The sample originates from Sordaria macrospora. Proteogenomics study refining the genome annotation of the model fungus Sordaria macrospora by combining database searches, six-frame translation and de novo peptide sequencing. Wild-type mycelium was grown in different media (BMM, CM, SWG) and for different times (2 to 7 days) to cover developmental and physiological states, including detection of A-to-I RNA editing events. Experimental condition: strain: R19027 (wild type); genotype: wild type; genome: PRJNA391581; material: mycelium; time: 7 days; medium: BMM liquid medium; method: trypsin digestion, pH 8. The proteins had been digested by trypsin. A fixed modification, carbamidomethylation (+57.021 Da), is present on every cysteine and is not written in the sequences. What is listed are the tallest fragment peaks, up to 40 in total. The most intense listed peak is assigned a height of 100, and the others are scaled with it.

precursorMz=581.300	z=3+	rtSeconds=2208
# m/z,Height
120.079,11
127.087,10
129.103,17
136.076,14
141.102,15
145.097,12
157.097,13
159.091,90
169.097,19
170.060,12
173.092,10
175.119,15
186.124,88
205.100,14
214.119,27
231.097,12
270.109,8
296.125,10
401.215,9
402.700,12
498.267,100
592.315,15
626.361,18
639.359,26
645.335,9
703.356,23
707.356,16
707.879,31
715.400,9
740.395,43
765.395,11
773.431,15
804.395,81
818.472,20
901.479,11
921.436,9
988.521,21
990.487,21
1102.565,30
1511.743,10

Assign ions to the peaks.
imm F (120.079), y1 (175.119), a2 (186.124), b2 (214.119), y3 (401.215), y4 (498.267), y5 (626.361), y6 (773.431), y8 (988.521), y9 (1102.565), y13-NH3 (1511.743)

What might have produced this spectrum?
  NVDPTLNSQFKPPER, almost certain, 99%